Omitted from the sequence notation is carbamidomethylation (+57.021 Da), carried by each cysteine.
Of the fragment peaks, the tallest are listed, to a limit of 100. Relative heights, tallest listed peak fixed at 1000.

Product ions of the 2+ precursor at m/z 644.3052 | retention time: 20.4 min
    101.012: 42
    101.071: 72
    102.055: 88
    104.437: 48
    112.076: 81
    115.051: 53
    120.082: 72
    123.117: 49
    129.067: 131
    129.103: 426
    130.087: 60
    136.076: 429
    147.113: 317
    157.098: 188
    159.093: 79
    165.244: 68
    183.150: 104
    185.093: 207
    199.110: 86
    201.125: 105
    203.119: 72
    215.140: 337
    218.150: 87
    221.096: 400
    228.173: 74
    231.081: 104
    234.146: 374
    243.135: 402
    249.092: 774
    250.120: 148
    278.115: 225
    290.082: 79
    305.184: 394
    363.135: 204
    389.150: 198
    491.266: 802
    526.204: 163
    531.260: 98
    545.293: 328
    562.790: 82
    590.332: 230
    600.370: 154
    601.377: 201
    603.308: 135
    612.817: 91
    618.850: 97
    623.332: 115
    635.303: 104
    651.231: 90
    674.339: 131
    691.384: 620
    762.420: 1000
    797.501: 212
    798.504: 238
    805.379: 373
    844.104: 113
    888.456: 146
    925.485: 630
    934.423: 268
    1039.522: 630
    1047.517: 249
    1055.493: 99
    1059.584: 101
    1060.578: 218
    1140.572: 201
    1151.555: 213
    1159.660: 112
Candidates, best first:
1. M[Oxidation]TNYATVWASK [very high, 99%]
Elemental formula: C57H86N14O18S; Precursor error: -0.5 ppm; Backbone bonds with an ion: 10 of 10; Protein: ATP-dependent RNA helicase A (DHX9, Q08211); Position in protein: 745-755; Taxon: Homo sapiens
Fragment annotation: y1 +K (147.113); y2 +S (234.146); y3 +A (305.184); y4 +W (491.266); y5 +V (590.332); y6 +T (691.384); y7 +A (762.420); y8 +Y (925.485); y9 +N (1039.522); y10 +T (1140.572); b2 +M[Oxidation]T (249.092); b3 +N (363.135); b4 +Y (526.204); y1-18 (129.103); y1-17 (130.087); b2-64 (185.093); b2-18 (231.081); a2 (221.096); parent-18(2+) (635.303); internal TV (201.125); internal NY-28 (250.120); internal NY (278.115); immonium Y (136.076); immonium W (159.093)

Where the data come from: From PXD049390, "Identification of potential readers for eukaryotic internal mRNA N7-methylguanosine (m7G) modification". The biological material was derived from Homo sapiens. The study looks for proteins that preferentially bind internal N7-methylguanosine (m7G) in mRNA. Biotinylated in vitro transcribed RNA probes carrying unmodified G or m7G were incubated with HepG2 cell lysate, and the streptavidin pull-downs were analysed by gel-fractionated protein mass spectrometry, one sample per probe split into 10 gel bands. The sample: strain: HepG2; material: cell lysate; extract: biotinylated RNA probe streptavidin pull-down; fraction: gel band 02. Proteolysis was carried out with trypsin. Acquisition instrument: Orbitrap Fusion Lumos.